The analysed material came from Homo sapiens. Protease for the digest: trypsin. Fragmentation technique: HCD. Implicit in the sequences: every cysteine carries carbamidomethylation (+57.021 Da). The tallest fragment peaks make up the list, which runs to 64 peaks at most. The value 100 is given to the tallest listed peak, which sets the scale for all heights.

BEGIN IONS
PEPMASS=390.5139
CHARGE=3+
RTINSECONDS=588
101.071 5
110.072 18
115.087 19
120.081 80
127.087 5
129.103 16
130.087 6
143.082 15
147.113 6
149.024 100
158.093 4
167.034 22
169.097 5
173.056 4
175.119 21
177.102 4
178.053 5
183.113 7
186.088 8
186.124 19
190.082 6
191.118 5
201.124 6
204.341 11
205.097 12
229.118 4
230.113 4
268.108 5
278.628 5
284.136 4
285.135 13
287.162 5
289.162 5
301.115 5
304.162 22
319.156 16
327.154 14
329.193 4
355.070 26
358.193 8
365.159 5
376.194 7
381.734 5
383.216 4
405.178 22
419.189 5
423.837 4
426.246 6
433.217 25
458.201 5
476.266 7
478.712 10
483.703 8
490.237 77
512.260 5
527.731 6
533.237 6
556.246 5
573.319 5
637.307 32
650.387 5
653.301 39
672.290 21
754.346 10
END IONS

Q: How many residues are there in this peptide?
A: Peptide length = 9 residues.

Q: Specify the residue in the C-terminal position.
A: Arginine, written R.

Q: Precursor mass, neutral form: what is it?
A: The calculation (m/z − 1.00728) × 3 returns 1168.520 Da.

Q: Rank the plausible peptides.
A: NVFHCEAHR (high)

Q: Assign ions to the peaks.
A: 110.072 = immonium H, 120.081 = immonium F, 158.093 = y1-NH3, 175.119 = y1, 186.124 = a2, 383.216 = y3, 405.178 = y6 2+, 478.712 = y7 2+, 512.260 = y4, 672.290 = y5
Probably co-isolated: LDGQTPHDER, charge 3, m/z 389.85; its peaks: 229.118 = b2, 304.162 = y2, 419.189 = y3, 556.246 = y4, 653.301 = y5, 754.346 = y6